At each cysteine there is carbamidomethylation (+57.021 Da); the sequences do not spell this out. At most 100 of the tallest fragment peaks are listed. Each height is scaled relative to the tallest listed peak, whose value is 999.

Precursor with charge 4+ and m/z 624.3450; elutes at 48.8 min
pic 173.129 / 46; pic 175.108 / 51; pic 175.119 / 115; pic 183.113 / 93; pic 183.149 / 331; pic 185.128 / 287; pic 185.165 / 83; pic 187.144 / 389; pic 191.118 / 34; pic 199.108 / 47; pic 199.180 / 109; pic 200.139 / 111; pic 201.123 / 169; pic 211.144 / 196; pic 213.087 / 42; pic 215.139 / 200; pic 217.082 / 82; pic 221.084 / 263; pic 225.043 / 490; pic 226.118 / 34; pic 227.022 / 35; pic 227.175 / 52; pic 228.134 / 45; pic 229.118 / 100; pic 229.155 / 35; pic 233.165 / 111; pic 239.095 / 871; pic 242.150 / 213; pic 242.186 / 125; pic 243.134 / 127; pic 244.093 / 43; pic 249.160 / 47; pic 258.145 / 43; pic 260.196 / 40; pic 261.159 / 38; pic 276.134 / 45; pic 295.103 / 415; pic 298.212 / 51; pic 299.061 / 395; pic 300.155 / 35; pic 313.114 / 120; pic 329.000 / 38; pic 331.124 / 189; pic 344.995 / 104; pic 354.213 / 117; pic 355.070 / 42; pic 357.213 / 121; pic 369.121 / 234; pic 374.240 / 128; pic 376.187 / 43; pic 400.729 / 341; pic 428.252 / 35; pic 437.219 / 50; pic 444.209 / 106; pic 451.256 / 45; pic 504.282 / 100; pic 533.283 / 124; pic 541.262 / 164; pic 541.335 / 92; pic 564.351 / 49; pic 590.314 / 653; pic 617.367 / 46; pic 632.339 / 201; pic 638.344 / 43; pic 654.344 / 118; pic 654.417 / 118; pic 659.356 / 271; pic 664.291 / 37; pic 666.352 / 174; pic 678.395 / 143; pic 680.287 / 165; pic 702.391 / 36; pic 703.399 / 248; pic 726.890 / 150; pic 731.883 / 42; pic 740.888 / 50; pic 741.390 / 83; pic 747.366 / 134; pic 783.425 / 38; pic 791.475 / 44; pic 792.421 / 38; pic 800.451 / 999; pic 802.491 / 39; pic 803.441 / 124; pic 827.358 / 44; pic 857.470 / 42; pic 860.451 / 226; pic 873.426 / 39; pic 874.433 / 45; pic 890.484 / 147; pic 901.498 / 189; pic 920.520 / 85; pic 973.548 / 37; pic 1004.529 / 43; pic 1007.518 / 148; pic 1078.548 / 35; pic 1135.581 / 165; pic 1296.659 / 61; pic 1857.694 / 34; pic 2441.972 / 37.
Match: LALKDLFKEGSDYITPISENIK - 99%
Modified residues: none; Monoisotopic mass: 2493.3367 Da; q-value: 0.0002; Order not fixed by the main ion series: L1-A2, K4-D5, F7-D12, S18-E19, I21-K22
Assignments: 260.196 (y2+) | 374.240 (y3+) | 590.314 (y5+) | 703.399 (y6+) | 800.451 (y7+) | 400.729 (y7++) | 901.498 (y8+) | 451.256 (y8++) | 185.128 (b2+) | 298.212 (b3+) | 541.335 (b5+) | 654.417 (b6+) | 659.356 (b12++) | 740.888 (b13++) | 242.186 (y2-H2O+) | 357.213 (y3-NH3+) | 731.883 (b13-H2O++) | 313.114 (int. SEN-H2O) | 331.124 (int. SEN) | 376.187 (int. DLF) | 428.252 (int. ALKD) | 444.209 (int. ISEN) | 504.282 (int. KDLF) | 541.262 (int. PISEN) | 654.344 (int. PISENI) | 741.390 (b13++ isotope)

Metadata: Sample species: Roseburia intestinalis L1-82. Recorded for this sample: strain: L1-82; genome: PRJNA30005; medium: YCFA with 0.5% acetylated galactoglucomannan; time: mid-exponential phase. The digesting enzyme was trypsin. Fragment spectra were generated by HCD and measured on Q Exactive.